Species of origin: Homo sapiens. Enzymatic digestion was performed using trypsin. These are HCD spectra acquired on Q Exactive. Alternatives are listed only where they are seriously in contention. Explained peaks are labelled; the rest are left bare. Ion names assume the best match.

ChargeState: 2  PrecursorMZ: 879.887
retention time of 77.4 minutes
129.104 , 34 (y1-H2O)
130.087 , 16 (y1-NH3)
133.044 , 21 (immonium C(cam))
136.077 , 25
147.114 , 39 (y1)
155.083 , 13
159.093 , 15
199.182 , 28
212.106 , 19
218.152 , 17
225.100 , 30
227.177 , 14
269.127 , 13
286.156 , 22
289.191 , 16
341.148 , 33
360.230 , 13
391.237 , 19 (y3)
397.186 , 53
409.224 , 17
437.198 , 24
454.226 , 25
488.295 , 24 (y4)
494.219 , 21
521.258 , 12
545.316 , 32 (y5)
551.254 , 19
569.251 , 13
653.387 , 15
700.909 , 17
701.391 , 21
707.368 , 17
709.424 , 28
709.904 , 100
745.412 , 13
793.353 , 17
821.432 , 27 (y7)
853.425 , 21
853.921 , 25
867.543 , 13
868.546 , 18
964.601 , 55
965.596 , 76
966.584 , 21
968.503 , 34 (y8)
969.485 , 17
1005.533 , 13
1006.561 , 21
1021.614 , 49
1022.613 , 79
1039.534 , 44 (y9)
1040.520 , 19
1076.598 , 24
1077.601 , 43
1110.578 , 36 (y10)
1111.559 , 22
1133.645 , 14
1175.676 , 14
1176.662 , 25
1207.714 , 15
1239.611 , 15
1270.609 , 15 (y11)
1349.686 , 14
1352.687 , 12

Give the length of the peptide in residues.
The peptide has 16 residues.

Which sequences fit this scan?
GSDDNC[Carbamidomethyl]AAFFEGPPFK
Estimated confidence: 0.99

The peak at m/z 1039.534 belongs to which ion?
The peak at m/z 1039.534 comes from y9, that is, the last 9 residues (AFFEGPPFK), charge 1+.